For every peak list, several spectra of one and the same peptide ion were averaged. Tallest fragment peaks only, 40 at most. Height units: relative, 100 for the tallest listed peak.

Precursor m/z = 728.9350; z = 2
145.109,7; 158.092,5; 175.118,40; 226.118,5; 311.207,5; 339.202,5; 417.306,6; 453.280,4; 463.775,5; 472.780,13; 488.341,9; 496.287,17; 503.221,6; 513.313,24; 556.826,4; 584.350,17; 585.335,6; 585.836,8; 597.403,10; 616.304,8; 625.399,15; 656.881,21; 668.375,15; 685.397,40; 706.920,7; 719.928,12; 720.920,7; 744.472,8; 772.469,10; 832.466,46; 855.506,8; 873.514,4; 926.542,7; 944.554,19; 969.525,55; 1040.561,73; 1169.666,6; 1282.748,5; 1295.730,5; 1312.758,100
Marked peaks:
mz,ion
175.12,y(1)
513.31,y(5)
584.35,y(6)
685.40,y(7)
832.47,y(8)
969.53,y(9)
1040.56,y(10)
417.31,b(1)
488.34,b(2)
625.40,b(3)
772.47,b(4)
873.51,b(5)
944.55,b(6)
472.78,b(6)²⁺
556.83,b(8)²⁺
1169.67,b(9)
585.34,b(9)²⁺
1282.75,b(10)
158.09,y(1)-NH3
496.29,y(5)-NH3
668.38,y(7)-NH3
855.51,b(5)-H2O
926.54,b(6)-H2O
463.78,b(6)-H2O²⁺
597.40,a(3)
744.47,a(4)
719.93,p-H2O²⁺
226.12,internal PAG
339.20,internal PAGL
145.11,tag ion
585.84,b(9)²⁺ M+1
Leading candidate: [iTRAQ4plex]-K[iTRAQ4plex]AHFTAPAGLR
Conf.: near certain, 99%
Modified residues: an iTRAQ 4-plex tag on the N-terminus and an iTRAQ 4-plex tag on K1
Backbone bonds with an ion: 9 of 10
Order not shown by the fragments: P7-A8

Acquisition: Sample origin: Plasmodium falciparum. Which fragmentation method? HCD.